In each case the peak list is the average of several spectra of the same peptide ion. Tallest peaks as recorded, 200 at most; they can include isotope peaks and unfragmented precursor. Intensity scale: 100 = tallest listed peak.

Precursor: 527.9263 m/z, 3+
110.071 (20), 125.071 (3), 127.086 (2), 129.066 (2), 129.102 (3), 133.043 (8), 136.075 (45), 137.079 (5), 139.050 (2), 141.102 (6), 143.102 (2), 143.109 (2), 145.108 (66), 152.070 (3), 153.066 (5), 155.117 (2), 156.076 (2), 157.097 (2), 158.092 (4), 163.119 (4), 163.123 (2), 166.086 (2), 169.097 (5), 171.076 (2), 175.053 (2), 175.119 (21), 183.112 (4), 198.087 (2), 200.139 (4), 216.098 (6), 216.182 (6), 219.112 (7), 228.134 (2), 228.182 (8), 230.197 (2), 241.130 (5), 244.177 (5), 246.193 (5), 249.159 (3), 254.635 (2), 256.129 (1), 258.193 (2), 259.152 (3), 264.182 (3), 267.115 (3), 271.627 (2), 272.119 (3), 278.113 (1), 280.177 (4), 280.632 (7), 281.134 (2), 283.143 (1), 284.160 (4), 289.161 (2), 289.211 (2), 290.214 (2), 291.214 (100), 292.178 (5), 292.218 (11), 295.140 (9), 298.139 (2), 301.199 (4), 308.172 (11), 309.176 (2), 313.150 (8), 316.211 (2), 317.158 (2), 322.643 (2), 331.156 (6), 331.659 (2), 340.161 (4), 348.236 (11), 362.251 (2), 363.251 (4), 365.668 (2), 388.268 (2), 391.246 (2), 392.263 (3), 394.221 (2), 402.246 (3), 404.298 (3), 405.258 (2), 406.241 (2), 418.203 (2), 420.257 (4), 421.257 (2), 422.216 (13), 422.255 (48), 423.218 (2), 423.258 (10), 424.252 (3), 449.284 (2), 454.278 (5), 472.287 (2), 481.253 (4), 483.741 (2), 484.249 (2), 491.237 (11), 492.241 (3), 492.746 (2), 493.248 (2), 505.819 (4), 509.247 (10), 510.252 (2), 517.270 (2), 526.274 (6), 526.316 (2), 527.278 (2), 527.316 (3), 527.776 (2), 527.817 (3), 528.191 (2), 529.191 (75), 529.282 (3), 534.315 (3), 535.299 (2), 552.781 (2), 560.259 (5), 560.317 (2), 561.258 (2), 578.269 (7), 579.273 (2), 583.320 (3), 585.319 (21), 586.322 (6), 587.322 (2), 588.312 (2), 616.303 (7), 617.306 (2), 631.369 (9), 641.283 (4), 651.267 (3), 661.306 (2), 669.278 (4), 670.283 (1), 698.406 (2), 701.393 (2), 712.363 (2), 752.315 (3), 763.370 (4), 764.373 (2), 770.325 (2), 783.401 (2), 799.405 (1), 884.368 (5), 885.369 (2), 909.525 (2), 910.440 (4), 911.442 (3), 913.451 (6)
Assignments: {"291.214": "y1", "422.255": "y2", "585.319": "y3", "698.406": "y4", "308.172": "b1", "422.216": "b2", "509.247": "b3", "669.278": "b4", "770.325": "b5", "884.368": "b6", "491.237": "b3-H2O", "651.267": "b4-H2O", "752.315": "b5-H2O", "280.177": "a1", "394.221": "a2", "481.253": "a3", "641.283": "a4", "198.087": "internal TN-H2O", "200.139": "internal NI-CO", "216.098": "internal TN", "228.134": "internal NI", "492.241": "internal TNIY", "133.043": "Imm-C(cam)", "136.075": "Imm-Y", "145.108": "whole tag", "137.079": "Imm-Y M+1", "292.218": "y1 M+1", "309.176": "b1 M+1", "423.218": "b2 M+1", "423.258": "y2 M+1", "493.248": "internal TNIY M+1", "510.252": "b3 M+1", "586.322": "y3 M+1", "587.322": "y3 M+2", "670.283": "b4 M+1", "885.369": "b6 M+1"}
Candidate: (+144.10)-YNSC(+57.02)TNIYMK(+144.10) (99%)
Modified residues: an iTRAQ 4-plex tag on the N-terminus, carbamidomethylation on C4 and an iTRAQ 4-plex tag on K10; Elemental formula: C63[13C]6H108N16[15N]2O20S2; Bond coverage: 9 of 9; Organism: Plasmodium falciparum; Order not shown by the fragments: none

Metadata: Organism: Plasmodium falciparum. Fragmentation was done with HCD.